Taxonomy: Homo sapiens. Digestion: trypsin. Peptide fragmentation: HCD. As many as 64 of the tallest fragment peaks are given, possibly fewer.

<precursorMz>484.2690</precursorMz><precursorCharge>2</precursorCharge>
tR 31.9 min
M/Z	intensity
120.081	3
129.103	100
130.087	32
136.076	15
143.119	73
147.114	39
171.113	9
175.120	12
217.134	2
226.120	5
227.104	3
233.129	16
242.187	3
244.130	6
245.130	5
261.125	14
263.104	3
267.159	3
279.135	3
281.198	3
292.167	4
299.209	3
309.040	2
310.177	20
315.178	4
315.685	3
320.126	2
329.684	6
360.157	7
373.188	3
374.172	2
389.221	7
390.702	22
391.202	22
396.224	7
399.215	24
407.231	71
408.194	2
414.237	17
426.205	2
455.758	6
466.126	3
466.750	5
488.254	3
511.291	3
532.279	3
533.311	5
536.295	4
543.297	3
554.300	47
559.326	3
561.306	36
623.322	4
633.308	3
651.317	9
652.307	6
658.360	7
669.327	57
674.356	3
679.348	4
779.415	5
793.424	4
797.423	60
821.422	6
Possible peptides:
  GLKDFPYK (confidence 99%)
Modifications: none | Monoisotopic mass: 966.5175 Da | Mass error: +6.2 ppm | Intensity explained: 91% | Backbone bonds with an ion: 7 of 7 | Protein: Protein-arginine deiminase type-1 (PADI1, Q9ULC6) | Position in protein: 377-384 | Protein's organism: Homo sapiens
Interpreted peaks: y1 = 147.114, y2 = 310.177, y3 = 407.231, y4 = 554.300, y5 = 669.327, y6 = 797.423, y6++ = 399.215, y7++ = 455.758, b2 = 171.113, b3 = 299.209, b4 = 414.237, b5 = 561.306, b6 = 658.360, b6++ = 329.684, b7 = 821.422, y1-H2O = 129.103, y1-NH3 = 130.087, y2-H2O = 292.167, y3-H2O = 389.221, y5-H2O = 651.317, y5-NH3 = 652.307, y6-H2O = 779.415, y6-NH3++ = 390.702, b3-H2O = 281.198, b4-H2O = 396.224, b5-H2O = 543.297, a2 = 143.119, a5 = 533.311, a7 = 793.424, int FP-CO = 217.134, int PY-CO = 233.129, int LK = 242.187, int KD = 244.130, int FP = 245.130, int PY = 261.125, int DF = 263.104, int DFP = 360.157, int KDF = 391.202, int FPY = 408.194, int KDFP = 488.254, imm F = 120.081, imm Y = 136.076